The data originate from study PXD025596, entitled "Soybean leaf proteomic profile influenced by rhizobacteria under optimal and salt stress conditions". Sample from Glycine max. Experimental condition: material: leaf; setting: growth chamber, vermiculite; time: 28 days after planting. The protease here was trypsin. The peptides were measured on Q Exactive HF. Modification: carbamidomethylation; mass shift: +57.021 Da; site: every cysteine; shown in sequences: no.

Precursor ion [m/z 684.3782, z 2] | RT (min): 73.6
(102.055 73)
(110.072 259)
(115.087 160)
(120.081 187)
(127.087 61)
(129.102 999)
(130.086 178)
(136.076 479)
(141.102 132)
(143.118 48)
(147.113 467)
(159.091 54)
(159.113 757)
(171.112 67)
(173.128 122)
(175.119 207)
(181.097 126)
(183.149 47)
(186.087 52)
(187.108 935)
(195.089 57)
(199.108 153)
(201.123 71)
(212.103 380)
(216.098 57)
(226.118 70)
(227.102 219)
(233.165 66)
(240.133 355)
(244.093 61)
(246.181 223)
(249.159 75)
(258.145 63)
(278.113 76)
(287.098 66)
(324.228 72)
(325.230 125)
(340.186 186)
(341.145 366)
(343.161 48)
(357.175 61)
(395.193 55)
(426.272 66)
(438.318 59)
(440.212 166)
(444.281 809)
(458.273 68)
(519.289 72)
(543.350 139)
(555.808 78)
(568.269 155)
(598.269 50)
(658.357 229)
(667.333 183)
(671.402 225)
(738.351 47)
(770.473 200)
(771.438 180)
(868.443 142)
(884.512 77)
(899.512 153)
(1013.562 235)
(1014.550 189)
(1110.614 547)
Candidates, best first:
1) EKPELLAESPVR	confident
Formula: C60H102N16O20; Mass error: -2.8 ppm; Explained intensity: 17%; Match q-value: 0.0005; Taxon: Glycine max; Neutral mass: 1366.742 Da; Stretches of unproven order: E1-K2, A7-E8, S9-V11
Peaks accounted for:
ion	m/z
a1	102.055
y1	175.119
b2-18	240.133
b2	258.145
y4	458.273
y10^2+	555.808
y6	658.357
y7	771.438
y8	884.512
y9	1013.562
y10	1110.614